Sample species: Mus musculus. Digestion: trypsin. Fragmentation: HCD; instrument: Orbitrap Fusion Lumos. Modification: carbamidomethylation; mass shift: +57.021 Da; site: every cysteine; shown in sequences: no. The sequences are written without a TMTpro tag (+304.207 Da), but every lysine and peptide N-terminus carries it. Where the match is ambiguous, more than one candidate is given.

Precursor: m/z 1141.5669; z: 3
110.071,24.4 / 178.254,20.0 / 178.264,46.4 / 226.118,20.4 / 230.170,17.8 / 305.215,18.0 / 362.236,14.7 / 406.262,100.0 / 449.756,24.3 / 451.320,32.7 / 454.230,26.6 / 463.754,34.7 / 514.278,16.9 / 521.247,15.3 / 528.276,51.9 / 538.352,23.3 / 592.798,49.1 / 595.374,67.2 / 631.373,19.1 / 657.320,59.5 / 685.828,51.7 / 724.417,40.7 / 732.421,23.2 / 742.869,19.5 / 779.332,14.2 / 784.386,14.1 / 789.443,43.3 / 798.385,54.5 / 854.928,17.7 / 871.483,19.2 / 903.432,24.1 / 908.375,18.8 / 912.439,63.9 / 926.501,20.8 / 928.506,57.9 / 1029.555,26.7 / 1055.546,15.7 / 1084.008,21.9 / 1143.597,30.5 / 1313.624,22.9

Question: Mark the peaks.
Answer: H immonium (110.071) | int(PQ) (226.118) | tag ion (305.215) | b1+ (406.262) | y1+ (451.320) | int(PQLD) (454.230) | b7++ (463.754) | int(PGATGH) (521.247) | b8++ (528.276) | y2+ (538.352) | b9++ (592.798) | y3+ (595.374) | b4+ (631.373) | b10++ (657.320) | b11++ (685.828) | y4+ (724.417) | b5+ (732.421) | b6+ (789.443) | b13++ (798.385) | b14++ (854.928) | y5+ (871.483) | b15-H2O++ (903.432) | b15++ (912.439) | b7+ (926.501) | y6+ (928.506) | y7+ (1029.555) | b8+ (1055.546) | b18++ (1084.008) | y8+ (1143.597) | b10+ (1313.624)

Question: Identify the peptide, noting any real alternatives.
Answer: {"TPGATGHEEEGPQLDVEDLNTGFEGSK": "99%"}

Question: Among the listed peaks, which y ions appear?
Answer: y1, y2, y3, y4, y5, y6, y7 and y8.

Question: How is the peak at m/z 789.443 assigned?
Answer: The peak at m/z 789.443 is the ion b6+, which here means the first 6 residues (TPGATG), charge 1+.